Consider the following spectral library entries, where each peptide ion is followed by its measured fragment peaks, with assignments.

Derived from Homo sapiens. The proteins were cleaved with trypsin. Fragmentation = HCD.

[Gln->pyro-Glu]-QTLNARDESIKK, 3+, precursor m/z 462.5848
102.06 7 immonium E
110.07 7
129.10 100 y1-H2O
130.09 26 y1-NH3
136.08 22
140.07 25
147.11 42 y1
167.08 6
175.12 5
183.11 7
185.09 21 a2
187.14 6 internal-TL-CO
197.13 14 internal-TL-H2O
200.14 18 internal-LN-CO
207.11 10
213.09 10 b2
215.14 16 internal-TL
228.13 13 internal-LN
238.17 7 y4^2
244.17 16
257.20 5 y2-H2O
275.21 18 y2
280.17 12
293.68 5 y5-H2O^2
308.16 7 b3-H2O
320.68 8
326.17 5 b3
345.21 5
348.71 8
359.03 15
395.19 13
429.09 11
438.25 12 y7^2
456.91 6 p-NH3^3
464.76 6 y8-H2O^2
473.77 42 y8^2
475.33 10 y4
521.78 8 y9-H2O^2
522.28 24 y9-NH3^2
523.27 25
530.79 92 y9^2
536.28 19
578.82 10 y10-NH3^2
587.34 23 y10^2
592.82 8
595.31 9
604.79 5
605.29 7
626.36 5
672.33 10
673.29 6
682.34 21
696.40 20
719.39 5 y6
758.38 12
765.37 6
769.35 6
782.38 6 b7
786.37 21
800.43 13
801.42 6
899.46 7
914.47 17
1027.55 5
Est. probability: 0.99

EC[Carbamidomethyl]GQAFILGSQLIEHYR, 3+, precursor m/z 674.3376
101.07 11 immonium Q
110.07 9 immonium H
112.30 7
120.08 46 immonium F
129.07 72
136.08 9 immonium Y
141.03 6
173.09 8
175.12 8 y1
181.06 28
186.09 13 internal-GQ
206.03 7
219.11 11 internal-AF
226.69 7
240.10 10
244.07 32
257.13 11 internal-GQA
261.16 12 internal-FI
272.07 72 b2-H2O
290.08 28 b2
315.02 7
329.09 16 b3-H2O
332.20 9 internal-AFI
338.18 15 y2
346.12 42 internal-C[Carbamidomethyl]GQ
391.29 7
457.15 43 b4-H2O
463.36 7
475.24 30 y3
513.19 7
523.28 8 y8^2
528.19 64 b5-H2O
551.79 69 y9^2
604.28 42 y4
608.33 100 y10^2
664.87 72 y11^2
693.27 8 b6
717.37 48 y5
738.40 69 y12^2
752.39 11
773.92 89 y13^2
806.35 11 b7
830.45 35 y6
857.95 16 y15-NH3^2
866.46 40 y15^2
866.97 58 y15^2 isotope
958.50 9 y7
1017.94 8
1045.54 15 y8
1102.57 87 y9
1215.65 57 y10
1509.22 9
1820.78 8
Est. probability: 0.99

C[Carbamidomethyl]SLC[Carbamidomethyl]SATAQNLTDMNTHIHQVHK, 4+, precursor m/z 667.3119
101.07 18 immonium Q
110.07 21 immonium H
129.07 7
147.11 5 y1
155.08 5 internal-AT-H2O
173.09 7 internal-AT
183.15 11
200.10 12 internal-AQ
200.14 7
210.12 63
240.10 11
243.11 5 internal-QN
248.07 14 b2
266.16 5 y2-H2O
284.17 15 y2
304.30 8
343.14 13 b3-H2O
355.07 20
359.03 43
361.15 11 b3
365.22 12
381.65 26
386.70 31
390.65 7
417.17 27
429.09 30
521.18 12 b4
530.84 13
531.04 14
544.27 5
547.23 6
560.30 5
593.32 11
599.97 6
600.30 12
622.82 23 y10^2
648.36 19 y5
658.30 7
658.81 12
675.33 5
679.25 7 b6
680.33 27 y11^2
698.37 13
698.87 15
699.37 15
707.37 17
721.85 14 y12-H2O^2
730.86 99 y12^2
731.36 100 y12^2 isotope
762.29 18 b7-H2O
772.38 78
780.30 13 b7
787.40 43 y13^2
833.33 6 b8-H2O
835.91 21 y14-NH3^2
844.42 50 y14^2
851.34 6 b8
890.93 6
891.42 14
898.49 6 y7
899.94 31 y15-NH3^2
908.45 12 y15^2
935.46 6 y16-NH3^2
999.54 7 y8
Est. probability: 0.99

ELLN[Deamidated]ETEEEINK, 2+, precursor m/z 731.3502
118.26 7
120.08 6
122.08 22
129.10 14 y1-H2O
136.08 12
147.11 11 y1
149.18 6
170.28 7
171.11 10
175.12 10
193.41 9
197.13 11
201.09 8
201.12 12 internal-LN[Deamidated]-CO
215.14 100 a2
229.12 57 internal-LN[Deamidated]
243.13 62 b2
253.22 8
261.15 21 y2
300.16 11
339.36 9
342.20 41 internal-LLN[Deamidated]
547.47 11
632.32 15 y5
650.85 11
671.93 11
708.96 18
787.07 13
810.49 13
862.41 58 y7
991.46 47 y8
1106.48 72 y9
1219.56 43 y10
Est. probability: 0.99

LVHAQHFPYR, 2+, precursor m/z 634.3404
101.07 2 immonium Q
110.07 100 immonium H
129.07 2
129.10 4
130.09 4
147.11 3
175.12 12 y1
185.17 8 a2
202.11 3
209.10 11 internal-HA
211.49 27
239.11 4
240.10 4
247.13 4
258.10 8
275.13 12
304.30 7
311.12 3
332.21 3 b3-H2O
333.80 2
350.22 16 b3
389.27 2
394.17 9
402.25 10
412.18 3
421.25 5 b4
435.24 15 y3
455.72 2
460.54 2
460.93 3
493.71 2
515.33 3
516.25 3
519.75 3 y8-NH3^2
520.93 2
522.24 2
528.26 74 y8^2
531.03 3
545.25 2 internal-HFPY
553.25 3
577.80 9 y9^2
582.30 15 y4
584.27 3
616.82 10
622.01 3
622.67 2
625.34 4
626.33 2
627.69 4
628.02 16
628.35 13
628.68 5
663.63 3
686.37 4 b6
690.81 3
719.36 17 y5
720.19 3
811.93 4
821.97 4
833.44 3 b7
847.42 20 y6
876.97 3
918.46 33 y7
1055.51 10 y8
Est. probability: 0.99